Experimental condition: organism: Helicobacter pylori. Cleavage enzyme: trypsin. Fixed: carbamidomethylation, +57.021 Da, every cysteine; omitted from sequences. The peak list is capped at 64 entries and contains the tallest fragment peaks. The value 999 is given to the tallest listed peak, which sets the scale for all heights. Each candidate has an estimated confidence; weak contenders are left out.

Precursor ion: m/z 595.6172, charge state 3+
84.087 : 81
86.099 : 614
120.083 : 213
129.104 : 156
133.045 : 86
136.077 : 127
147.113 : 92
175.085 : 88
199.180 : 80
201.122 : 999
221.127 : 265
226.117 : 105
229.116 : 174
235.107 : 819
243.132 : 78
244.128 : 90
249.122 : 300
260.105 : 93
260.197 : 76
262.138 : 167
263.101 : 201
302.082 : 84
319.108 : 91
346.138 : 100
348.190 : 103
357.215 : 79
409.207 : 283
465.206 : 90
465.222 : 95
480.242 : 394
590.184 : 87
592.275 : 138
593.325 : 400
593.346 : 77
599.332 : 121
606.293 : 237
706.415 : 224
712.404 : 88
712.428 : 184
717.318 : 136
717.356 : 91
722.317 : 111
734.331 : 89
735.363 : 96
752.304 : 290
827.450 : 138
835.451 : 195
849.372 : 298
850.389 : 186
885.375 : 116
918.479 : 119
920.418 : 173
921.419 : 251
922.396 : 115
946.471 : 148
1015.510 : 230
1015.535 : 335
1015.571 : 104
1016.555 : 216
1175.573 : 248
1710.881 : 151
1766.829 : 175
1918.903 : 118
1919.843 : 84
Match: DFTFVCPT(-18.01)EIIAFDK (65%); alternatively DFT(-18.01)FVCPTEIIAFDK (20%)
Too few site-determining ions to place the modification firmly.
Source protein: Alkyl hydroperoxide reductase C (ahpC, P21762) | Taxon: Helicobacter pylori | Measured neutral mass: 1783.830 Da
Assigned peaks, taking the likeliest candidate:
235.107: a2
593.325: y5
480.242: y4
1015.535: y9
249.122: int FT
752.304: b6-H2O
409.207: y3
221.127: int FT-CO
1175.573: y10
706.415: y6
120.083: immonium F
263.101: b2
835.451: y7
262.138: y2
592.275: b5-H2O
918.479: y8
348.190: int TFV
346.138: b3-H2O
260.105: int VC
147.113: y1
244.128: y2-H2O
243.132: int EI